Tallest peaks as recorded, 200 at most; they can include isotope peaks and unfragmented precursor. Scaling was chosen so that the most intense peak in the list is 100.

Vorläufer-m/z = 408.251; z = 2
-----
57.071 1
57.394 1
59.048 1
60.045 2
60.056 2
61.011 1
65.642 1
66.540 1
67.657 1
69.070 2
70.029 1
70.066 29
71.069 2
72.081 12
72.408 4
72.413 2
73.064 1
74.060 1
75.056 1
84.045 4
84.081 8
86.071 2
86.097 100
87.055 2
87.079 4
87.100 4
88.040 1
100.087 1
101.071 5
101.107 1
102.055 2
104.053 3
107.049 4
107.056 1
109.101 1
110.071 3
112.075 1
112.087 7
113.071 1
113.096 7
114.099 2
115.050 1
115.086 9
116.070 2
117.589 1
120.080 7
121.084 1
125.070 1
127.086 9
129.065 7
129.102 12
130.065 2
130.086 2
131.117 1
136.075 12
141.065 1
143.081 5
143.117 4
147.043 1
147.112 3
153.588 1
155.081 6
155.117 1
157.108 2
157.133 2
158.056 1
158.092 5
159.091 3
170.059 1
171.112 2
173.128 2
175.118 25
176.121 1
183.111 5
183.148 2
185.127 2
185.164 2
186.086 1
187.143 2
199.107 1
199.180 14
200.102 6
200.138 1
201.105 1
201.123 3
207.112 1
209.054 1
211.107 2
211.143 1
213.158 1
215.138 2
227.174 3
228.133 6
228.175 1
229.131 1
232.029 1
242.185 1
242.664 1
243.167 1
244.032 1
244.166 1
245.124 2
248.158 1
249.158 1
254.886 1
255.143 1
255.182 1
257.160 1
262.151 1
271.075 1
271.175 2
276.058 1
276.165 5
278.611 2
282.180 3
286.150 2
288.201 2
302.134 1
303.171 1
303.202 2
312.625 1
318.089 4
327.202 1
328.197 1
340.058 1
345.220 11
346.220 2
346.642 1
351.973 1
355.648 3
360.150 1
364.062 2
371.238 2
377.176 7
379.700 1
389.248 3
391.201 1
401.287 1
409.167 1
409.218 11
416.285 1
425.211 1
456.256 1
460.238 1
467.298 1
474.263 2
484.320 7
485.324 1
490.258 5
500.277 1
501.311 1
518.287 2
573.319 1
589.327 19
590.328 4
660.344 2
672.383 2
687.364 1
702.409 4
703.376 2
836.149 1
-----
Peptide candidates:
#1 ILAETIR	very high, 99%
PTMs: none; Calculated mass: 814.4913 Da; Explained intensity: 36%; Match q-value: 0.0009; Protein match: Uncharacterized protein (NITMOv2_0581, A0A0K2G8U5); Location: 19-25; Taxon: Nitrospira moscoviensis; Observed mass: 814.487 Da; Order taken from the database: none
Ion assignments: T immonium 74.060, E-H2O immonium 84.045, L/I immonium 86.097, L/I immonium 13C 87.100, E immonium 102.055, R-NH3 immonium 112.087, y1-H2O 157.108, y1-NH3 158.092, y1 175.118, y1 13C 176.121, a2 199.180, b2 227.174, b2 13C 228.175, y2-NH3 271.175, y2 288.201, AET internal 302.134, y3-H2O 371.238, y3 389.248, y4-H2O 500.277, y4 518.287, y5 589.327, y5 13C 590.328, y6 702.409

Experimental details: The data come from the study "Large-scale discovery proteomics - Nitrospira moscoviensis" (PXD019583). This sample is of Nitrospira moscoviensis origin. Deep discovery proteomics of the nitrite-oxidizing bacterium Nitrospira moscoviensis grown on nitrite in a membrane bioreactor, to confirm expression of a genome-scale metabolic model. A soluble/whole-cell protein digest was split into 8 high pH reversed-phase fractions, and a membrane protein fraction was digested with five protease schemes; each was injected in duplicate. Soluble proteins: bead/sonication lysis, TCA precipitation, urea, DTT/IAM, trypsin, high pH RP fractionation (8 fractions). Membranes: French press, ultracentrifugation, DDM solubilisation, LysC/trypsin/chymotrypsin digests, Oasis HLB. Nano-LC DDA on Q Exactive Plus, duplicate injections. Conditions of this sample: run type: fraction series; strain: M-1; genome: NZ_CP011801.1; material: cells; medium: NOB mineral salts medium with nitrite; setting: membrane bioreactor, steady state; extract: soluble protein fraction, high pH reversed-phase fractionated; fraction: high pH fraction 3. Digestion was done with trypsin.